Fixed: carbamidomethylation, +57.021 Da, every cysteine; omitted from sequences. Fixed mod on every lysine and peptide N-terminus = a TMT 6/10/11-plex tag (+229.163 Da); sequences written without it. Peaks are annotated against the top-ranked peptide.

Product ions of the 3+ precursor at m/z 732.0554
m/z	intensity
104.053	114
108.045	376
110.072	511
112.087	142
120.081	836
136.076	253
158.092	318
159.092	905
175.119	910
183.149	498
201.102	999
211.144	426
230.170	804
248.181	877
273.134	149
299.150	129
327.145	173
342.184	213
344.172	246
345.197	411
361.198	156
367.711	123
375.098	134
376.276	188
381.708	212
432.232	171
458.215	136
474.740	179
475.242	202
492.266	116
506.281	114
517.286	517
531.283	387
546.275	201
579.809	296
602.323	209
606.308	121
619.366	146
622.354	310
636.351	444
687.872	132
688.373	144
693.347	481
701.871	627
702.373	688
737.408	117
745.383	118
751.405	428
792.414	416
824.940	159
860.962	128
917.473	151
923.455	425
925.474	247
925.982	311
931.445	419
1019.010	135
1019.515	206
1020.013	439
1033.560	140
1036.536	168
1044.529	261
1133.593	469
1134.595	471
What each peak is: y1 (175.119), y2 (361.198), y3 (475.242), y4 (546.275), y5 (693.347), y6 (792.414), y7 (923.455), y8 (1036.536), y9 (1133.593), y15^2 (925.474), b1 (345.197), b2 (492.266), b3 (606.308), b4^2 (381.708), b6^2 (474.740), b7^2 (531.283), b8^2 (579.809), b9^2 (636.351), b10^2 (701.871), b11^2 (751.405), b12^2 (824.940), b14^2 (917.473), y1-NH3 (158.092), y2-NH3 (344.172), y3-NH3 (458.215), y8-NH3 (1019.515), b4-NH3 (745.383), b6-NH3 (931.445), b7-NH3 (1044.529), internal-LP-CO (183.149), internal-LP (211.144), internal-PLM (342.184), imm(M) (104.053), imm(R-NH3) (112.087), imm(F) (120.081), imm(W) (159.092), intact tag (230.170), b10^2+i (702.373), y15^2+i (925.982), y9+i (1134.595)
Call: DFNREGLPLMVFANWR
Conf.: fairly high
PTMs: only the fixed ones | Chemical formula: C98[13C]4H153N26[15N]O25S | Monoisotopic mass: 2193.1356 Da | Precursor error: +4.0 ppm | Share of listed intensity explained: 68% | Bonds covered: 14 of 15 | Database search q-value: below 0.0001 | From protein: Acetyl-CoA carboxylase 1 (Acaca, Q5SWU9) | Protein positions: 2031-2046 | Protein's organism: Mus musculus | Precursor neutral mass: 2193.144 Da | Order not shown by the fragments: E5-G6

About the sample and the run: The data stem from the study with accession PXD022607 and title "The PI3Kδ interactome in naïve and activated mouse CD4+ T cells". The sample comes from Mus musculus. Recorded for this sample: material: CD4+ T cell blasts; extract: streptavidin affinity purification; mixed: p110δ-AviTag vs control pull-down, unstimulated vs TCR-stimulated. Proteins were proteolysed with trypsin. Which instrument and fragmentation? Q Exactive Plus and HCD.